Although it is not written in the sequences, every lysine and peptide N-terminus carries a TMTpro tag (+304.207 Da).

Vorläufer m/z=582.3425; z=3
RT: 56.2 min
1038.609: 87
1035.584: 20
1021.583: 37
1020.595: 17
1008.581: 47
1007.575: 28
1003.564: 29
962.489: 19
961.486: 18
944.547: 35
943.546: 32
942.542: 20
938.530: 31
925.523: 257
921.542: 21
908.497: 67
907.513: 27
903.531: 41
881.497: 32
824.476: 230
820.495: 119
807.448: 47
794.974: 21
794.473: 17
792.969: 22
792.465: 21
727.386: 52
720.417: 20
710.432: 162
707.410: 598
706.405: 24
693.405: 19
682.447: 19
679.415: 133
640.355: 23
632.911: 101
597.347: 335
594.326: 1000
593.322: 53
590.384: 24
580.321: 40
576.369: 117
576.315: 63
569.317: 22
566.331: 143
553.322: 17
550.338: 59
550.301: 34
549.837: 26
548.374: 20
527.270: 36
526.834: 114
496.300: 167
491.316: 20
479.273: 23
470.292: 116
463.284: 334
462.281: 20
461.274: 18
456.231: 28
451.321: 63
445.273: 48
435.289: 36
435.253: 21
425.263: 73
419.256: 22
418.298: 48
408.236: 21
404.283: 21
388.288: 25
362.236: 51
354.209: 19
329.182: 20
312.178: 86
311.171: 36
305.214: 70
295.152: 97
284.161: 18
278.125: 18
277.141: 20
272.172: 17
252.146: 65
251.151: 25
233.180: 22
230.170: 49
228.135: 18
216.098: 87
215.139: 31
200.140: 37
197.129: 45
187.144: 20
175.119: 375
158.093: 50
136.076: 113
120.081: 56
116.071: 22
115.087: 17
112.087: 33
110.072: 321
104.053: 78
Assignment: GTMILTNLTALHR [secure]
Formula: C70[13C]7H134N20[15N]2O21S; Calculated mass: 1743.9990 Da; Share of listed intensity explained: 74%; Bond coverage: 12 of 12; From protein: Cytochrome P450 2J5 (Cyp2j5, O54749); Measured neutral mass: 1744.006 Da
Interpreted peaks: b3 594.326 | b4 707.410 | y1 175.119 | y5 597.347 | b2 463.284 | imm H 110.072 | y8 925.523 | y7 824.476 | y4 496.300 | y6 710.432 | a3 566.331 | a4 679.415 | b5 820.495 | y2-NH3 295.152 | internal TN 216.098 | y9 1038.609 | y2 312.178 | imm M 104.053 | y3 425.263 | tag ion 305.214 | y8-NH3 908.497 | b3-H2O 576.315 | b1 362.236 | y1-NH3 158.093 | b2-H2O 445.273 | y7-NH3 807.448 | internal LT-H2O 197.129 | b6-H2O 903.531 | y5-NH3 580.321 | internal NL-CO 200.140 | y9-NH3 1021.583 | a2 435.289 | internal LTN-H2O 311.171 | imm R-NH3 112.087 | internal LT 215.139 | y8-H2O 907.513 | internal LH 251.151 | y4-NH3 479.273 | y3-NH3 408.236 | b6 921.542 | b7 1035.584 | internal LTN 329.182 | internal LT-CO 187.144 | y6-NH3 693.405 | internal NL 228.135 | y9-H2O 1020.595

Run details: Sample from Mus musculus. Conditions of this sample: run type: fraction series; material: liver; fraction: 15. Digestion protease: trypsin. The mass spectrometer used was Orbitrap Exploris 480, with HCD as the fragmentation method.